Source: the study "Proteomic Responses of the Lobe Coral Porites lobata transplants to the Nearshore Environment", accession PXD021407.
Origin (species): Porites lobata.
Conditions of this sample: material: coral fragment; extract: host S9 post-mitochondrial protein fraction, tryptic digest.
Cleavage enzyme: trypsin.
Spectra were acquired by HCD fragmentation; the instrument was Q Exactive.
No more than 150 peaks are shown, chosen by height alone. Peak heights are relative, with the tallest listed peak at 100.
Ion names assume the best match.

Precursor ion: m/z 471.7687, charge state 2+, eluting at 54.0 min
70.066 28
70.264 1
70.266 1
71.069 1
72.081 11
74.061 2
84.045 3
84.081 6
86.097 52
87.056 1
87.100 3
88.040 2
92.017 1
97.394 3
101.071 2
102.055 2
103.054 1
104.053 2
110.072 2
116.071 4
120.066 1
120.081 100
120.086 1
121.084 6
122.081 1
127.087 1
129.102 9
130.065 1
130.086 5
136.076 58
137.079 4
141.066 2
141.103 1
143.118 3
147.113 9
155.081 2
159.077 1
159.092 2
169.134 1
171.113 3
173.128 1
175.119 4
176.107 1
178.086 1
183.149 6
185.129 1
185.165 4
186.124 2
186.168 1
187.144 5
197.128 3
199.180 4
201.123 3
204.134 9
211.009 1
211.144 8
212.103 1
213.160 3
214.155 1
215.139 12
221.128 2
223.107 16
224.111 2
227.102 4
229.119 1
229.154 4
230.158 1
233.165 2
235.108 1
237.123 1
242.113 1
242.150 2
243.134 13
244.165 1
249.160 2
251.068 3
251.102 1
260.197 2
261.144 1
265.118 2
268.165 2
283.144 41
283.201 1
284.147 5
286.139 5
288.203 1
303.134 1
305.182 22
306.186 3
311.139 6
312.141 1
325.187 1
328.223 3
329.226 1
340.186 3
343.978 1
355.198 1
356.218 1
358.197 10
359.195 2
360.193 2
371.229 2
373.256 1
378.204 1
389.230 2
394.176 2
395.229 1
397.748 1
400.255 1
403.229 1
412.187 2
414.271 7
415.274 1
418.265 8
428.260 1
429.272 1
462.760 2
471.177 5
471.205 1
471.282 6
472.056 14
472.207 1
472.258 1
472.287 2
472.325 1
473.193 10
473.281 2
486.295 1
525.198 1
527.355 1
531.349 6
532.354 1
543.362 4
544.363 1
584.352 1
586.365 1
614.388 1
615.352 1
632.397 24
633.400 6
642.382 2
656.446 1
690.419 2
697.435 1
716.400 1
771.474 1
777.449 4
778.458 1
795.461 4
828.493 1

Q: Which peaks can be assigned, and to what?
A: 147.113 [y1], 204.134 [y2], 305.182 [y3], 418.265 [y4], 531.349 [y5], 632.397 [y6], 795.461 [y7], 311.139 [b2], 412.187 [b3], 129.102 [y1-H2O], 130.086 [y1-NH3], 186.124 [y2-H2O], 400.255 [y4-H2O], 201.123 [y4-NH3++], 614.388 [y6-H2O], 777.449 [y7-H2O], 389.230 [y7-H2O++], 394.176 [b3-H2O], 283.144 [a2], 462.760 [precursor-H2O++], 141.066 [internal TG-H2O], 159.077 [internal TG], 187.144 [internal TL-CO], 197.128 [internal TL-H2O], 215.139 [internal TL], 237.123 [internal YT-CO], 265.118 [internal YT], 328.223 [internal TLI], 360.193 [internal YTL-H2O], 378.204 [internal YTL], 429.272 [internal TLIT], 74.061 [imm(T)], 84.081 [imm(K-NH3)], 86.097 [imm(L/I)], 120.081 [imm(F)], 136.076 [imm(Y)], 87.100 [imm(L/I) M+1], 121.084 [imm(F) M+1], 137.079 [imm(Y) M+1], 284.147 [a2 M+1], 306.186 [y3 M+1], 312.141 [b2 M+1], 329.226 [internal TLI M+1], 532.354 [y5 M+1], 633.400 [y6 M+1], 778.458 [y7-H2O M+1]

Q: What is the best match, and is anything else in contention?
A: FYTLITGK, secure, 99%

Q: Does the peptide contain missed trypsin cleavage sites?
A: Zero.